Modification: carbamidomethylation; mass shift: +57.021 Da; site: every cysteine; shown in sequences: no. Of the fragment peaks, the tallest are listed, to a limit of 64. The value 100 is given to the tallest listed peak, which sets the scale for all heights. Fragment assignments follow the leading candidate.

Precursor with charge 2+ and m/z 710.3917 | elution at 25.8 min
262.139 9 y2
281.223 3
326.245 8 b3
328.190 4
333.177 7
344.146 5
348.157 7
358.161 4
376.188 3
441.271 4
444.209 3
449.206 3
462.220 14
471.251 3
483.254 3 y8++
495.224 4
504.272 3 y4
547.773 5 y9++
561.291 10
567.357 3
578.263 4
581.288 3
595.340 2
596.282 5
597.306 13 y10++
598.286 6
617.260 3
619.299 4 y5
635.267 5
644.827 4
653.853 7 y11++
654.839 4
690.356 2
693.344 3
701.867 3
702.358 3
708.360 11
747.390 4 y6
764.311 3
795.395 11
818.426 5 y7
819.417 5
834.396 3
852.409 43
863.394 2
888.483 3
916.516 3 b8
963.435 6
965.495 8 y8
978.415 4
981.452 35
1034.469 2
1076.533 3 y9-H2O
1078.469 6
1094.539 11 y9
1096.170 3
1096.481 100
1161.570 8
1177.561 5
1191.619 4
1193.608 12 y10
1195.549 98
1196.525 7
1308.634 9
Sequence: ILVEFAKDIEDK 99%
Molecular formula: C65H106N14O21
Mass error: +2.2 ppm
From protein: Large ribosomal subunit protein uL10 (rplJ, Q1D7U5)
Residues: 93-104
Species: Myxococcus xanthus
Likely co-fragmented peptide: LLVDEGSFVEDAK (2+), giving y3 333.177, b4 441.271, y4 462.220, y5 561.291, y6 708.360, y7 795.395, y8 852.409, y9 981.452, y10 1096.481, y11 1195.549, y12 1308.634

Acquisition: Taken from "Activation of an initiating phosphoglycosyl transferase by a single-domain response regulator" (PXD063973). The sample is from Myxococcus xanthus DK 1622. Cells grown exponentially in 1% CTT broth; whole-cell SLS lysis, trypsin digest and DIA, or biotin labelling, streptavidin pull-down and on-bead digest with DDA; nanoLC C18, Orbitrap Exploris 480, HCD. Sample details: strain: DK1622 background; material: cells. Protease: trypsin. Which instrument and fragmentation? Orbitrap Exploris 480 and HCD.